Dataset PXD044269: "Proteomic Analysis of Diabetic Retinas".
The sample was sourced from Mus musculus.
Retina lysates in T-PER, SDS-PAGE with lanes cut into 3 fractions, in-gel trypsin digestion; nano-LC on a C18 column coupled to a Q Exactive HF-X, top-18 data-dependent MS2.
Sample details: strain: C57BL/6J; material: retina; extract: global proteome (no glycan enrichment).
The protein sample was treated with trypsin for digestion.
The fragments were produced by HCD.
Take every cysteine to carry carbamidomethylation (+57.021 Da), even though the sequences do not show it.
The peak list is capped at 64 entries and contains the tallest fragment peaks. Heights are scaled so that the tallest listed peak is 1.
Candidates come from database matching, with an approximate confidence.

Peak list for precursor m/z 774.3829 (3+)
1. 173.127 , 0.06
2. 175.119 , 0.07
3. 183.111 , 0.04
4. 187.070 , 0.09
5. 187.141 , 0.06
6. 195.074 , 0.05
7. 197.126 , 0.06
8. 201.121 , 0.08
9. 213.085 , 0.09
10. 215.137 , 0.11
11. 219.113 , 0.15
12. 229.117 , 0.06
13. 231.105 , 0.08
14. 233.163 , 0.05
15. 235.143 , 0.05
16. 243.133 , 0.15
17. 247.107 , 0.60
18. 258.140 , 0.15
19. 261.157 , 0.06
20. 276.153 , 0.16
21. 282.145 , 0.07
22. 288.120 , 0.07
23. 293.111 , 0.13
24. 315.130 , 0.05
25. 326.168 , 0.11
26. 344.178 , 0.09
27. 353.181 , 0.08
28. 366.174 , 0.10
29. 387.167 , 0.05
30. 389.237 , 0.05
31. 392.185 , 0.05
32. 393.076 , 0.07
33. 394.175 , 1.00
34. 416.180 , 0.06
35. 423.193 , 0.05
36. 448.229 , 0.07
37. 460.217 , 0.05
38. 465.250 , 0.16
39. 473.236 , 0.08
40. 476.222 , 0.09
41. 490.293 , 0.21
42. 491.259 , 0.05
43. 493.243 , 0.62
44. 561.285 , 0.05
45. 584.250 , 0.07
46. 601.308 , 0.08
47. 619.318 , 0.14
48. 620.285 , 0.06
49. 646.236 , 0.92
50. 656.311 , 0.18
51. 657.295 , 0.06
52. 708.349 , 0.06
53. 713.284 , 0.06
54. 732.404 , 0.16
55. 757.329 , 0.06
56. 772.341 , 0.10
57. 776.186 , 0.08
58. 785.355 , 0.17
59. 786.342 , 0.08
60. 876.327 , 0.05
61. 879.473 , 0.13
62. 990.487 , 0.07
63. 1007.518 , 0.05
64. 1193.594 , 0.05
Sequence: [Delta:H(2)C(2)]-YGFVYELETGEQFLETIEK
ID confidence: 90%
Calculated mass: 2320.1151 Da
Explained intensity: 63%
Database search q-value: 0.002
Source protein: Phosducin (Pdc, Q9QW08)
Protein's organism: Mus musculus
Observed mass: 2320.127 Da
Residues whose order the peaks leave open: Y1-G2, L7-T9, G10-E11, E18-K19
Annotated peaks: y2 276.153 | y3 389.237 | y4 490.293 | y5 619.318 | y6 732.404 | y7 879.473 | y8 1007.518 | y10 1193.594 | b2 247.107 | b3 394.175 | b4 493.243 | b5 656.311 | b6 785.355 | y2-H2O 258.140 | y5-H2O 601.308 | a2 219.113 | a3 366.174 | a4 465.250 | int(GE) 187.070 | int(TI-CO) 187.141 | int(TI-H2O) 197.126 | int(TI) 215.137 | int(FL-CO) 233.163 | int(EL) 243.133 | int(FL) 261.157 | int(ETG) 288.120 | int(YE) 293.111 | int(GEQ) 315.130 | int(LET-H2O) 326.168 | int(LET) 344.178